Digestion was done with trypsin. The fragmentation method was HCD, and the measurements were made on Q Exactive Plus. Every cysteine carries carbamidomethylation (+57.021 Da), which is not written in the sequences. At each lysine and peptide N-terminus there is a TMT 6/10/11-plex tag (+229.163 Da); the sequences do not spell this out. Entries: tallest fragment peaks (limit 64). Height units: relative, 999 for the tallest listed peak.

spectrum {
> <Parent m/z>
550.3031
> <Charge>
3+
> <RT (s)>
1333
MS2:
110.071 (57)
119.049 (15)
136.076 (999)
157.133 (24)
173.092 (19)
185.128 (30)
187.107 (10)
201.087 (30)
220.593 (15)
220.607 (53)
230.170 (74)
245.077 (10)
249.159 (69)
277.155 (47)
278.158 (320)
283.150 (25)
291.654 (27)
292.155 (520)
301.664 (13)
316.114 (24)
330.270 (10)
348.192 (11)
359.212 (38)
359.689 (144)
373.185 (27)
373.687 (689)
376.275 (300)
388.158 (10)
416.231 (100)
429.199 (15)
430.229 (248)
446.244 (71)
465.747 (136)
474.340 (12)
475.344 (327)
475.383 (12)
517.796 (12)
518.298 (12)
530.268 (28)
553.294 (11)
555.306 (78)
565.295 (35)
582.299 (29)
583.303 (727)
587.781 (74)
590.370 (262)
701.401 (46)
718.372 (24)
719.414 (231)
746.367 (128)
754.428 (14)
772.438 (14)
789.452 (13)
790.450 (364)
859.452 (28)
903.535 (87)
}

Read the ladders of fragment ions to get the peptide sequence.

Since the precursor at m/z 550.3031 has charge 3+, its neutral mass is 1647.887 Da.

y ladder, read from the C-terminal end, beginning with water plus a proton (19.018):
y1 376.275: +357.257 = K(+229.16)
y2 475.344: +99.069 = V
y3 590.370: +115.026 = D
y4 719.414: +129.044 = E
y5 790.450: +71.036 = A
y6 903.535: +113.085 = L/I
Delta (MH+ - last y): 745.36 = a stretch that the mass alone does not identify

b ladder, starting at 1.007 for a proton, read from the N-terminus:
b1 359.212: +358.205 = E with the terminal +229.16
b2 446.244: +87.032 = S
b3 583.303: +137.059 = H
b4 746.367: +163.064 = Y
b5 859.452: +113.085 = L/I

The peptide comes out as ESHYLAEDVK, calculated mass 1647.887 Da. Note that the steps do not separate L from I.

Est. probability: 99%
Peak labels: 376.275: y1, 475.344: y2, 590.370: y3, 719.414: y4, 790.450: y5, 903.535: y6, 359.212: b1, 446.244: b2, 583.303: b3, 292.155: b3^2, 746.367: b4, 373.687: b4^2, 859.452: b5, 430.229: b5^2, 465.747: b6^2, 530.268: b7^2, 587.781: b8^2, 701.401: y4-H2O, 772.438: y5-H2O, 565.295: b3-H2O, 283.150: b3-H2O^2, 555.306: a3, 718.372: a4, 157.133: internal LA-CO, 173.092: internal AE-CO, 185.128: internal LA, 201.087: internal AE, 245.077: internal ED, 249.159: internal YL-CO, 277.155: internal YL, 316.114: internal AED, 348.192: internal YLA, 388.158: internal SHY, 429.199: internal LAED, 110.071: immonium H, 136.076: immonium Y, 230.170: cleaved tag